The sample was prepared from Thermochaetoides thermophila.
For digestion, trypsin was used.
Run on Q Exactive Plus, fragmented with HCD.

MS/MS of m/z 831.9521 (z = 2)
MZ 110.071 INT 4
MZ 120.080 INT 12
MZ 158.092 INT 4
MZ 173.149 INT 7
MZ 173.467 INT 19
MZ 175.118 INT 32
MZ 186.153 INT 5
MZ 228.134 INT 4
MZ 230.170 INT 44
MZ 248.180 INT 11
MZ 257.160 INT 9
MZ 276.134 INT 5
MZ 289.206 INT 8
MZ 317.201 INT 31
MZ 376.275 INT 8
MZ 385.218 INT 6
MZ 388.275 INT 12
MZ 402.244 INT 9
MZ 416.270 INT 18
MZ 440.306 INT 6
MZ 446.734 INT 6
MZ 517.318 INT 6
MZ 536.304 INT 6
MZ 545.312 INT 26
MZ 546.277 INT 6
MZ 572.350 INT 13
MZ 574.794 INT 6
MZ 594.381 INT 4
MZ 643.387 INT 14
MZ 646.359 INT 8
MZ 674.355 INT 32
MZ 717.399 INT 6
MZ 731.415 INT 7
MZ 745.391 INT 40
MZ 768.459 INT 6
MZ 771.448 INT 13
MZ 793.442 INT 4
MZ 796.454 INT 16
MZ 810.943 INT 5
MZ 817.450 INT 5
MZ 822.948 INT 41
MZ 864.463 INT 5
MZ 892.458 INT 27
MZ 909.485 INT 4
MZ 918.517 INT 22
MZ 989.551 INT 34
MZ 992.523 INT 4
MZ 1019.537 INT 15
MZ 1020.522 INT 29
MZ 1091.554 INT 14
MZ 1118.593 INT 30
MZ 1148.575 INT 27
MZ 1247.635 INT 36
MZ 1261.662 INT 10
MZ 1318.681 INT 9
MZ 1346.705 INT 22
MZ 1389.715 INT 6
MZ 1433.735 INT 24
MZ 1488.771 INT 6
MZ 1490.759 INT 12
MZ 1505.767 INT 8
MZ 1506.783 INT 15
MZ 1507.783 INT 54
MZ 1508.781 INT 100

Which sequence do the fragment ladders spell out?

For the precursor at m/z 831.9521 in charge state 2+, the neutral mass is 1661.890 Da.

y ladder (C-terminus first), start = water + proton (19.018):
y1 175.118: +156.100 = R
y ion 402.244: +227.126 = possibly A + R, or L/I + N, or Q + V
y ion 572.350: +170.106 = possibly A + V, or G + L/I
y ion 643.387: +71.037 = A
y ion 771.448: +128.061 = Q
y ion 918.517: +147.069 = F
y ion 989.551: +71.034 = A
y ion 1118.593: +129.042 = E
y ion 1247.635: +129.042 = E
y ion 1346.705: +99.070 = V
From the end of the y ladder to the whole peptide (MH+): 316.19 = S with the terminal +229.16

b series (read from the N-terminus; start 1.007, a proton):
b1 317.201: +316.194 = S with the terminal +229.16
b2 416.270: +99.069 = V
b3 545.312: +129.042 = E
b4 674.355: +129.043 = E
b5 745.391: +71.036 = A
b6 892.458: +147.067 = F
b7 1020.522: +128.064 = Q
b8 1091.554: +71.032 = A
b9 1148.575: +57.021 = G
b10 1261.662: +113.087 = L/I
b11 1318.681: +57.019 = G
b12 1389.715: +71.034 = A
Going from the last b ion to the whole peptide (MH+ minus water): 255.17 = possibly R + V

b 1389.715 plus y 175.118 differs from the neutral mass plus two protons by 99.07 = V

Record: peptide [TMT6plex]-SVEEAFQAGIGAVR, matched; mass 1661.894 Da, calculated. Note that the steps do not separate L from I.

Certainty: very high
Annotation:
intact tag	230.170
p-H2O++	822.948
b5	745.391
y12	1247.635
y10	989.551
y1	175.118
b4	674.355
b1	317.201
y11	1118.593
b7	1020.522
b6	892.458
b9	1148.575
b3	545.312
y13	1346.705
y9	918.517
b2	416.270
b8	1091.554
y7	643.387
y6	572.350
y8	771.448
immonium F	120.080
a2	388.275
b10	1261.662
y2-NH3	257.160
b11	1318.681
y4	402.244
a1	289.206
a4	646.359
a3	517.318
b12	1389.715
y4-NH3	385.218
a5	717.399
internal FQ	276.134
a6	864.463
a7	992.523
internal GIG	228.134
y1-NH3	158.092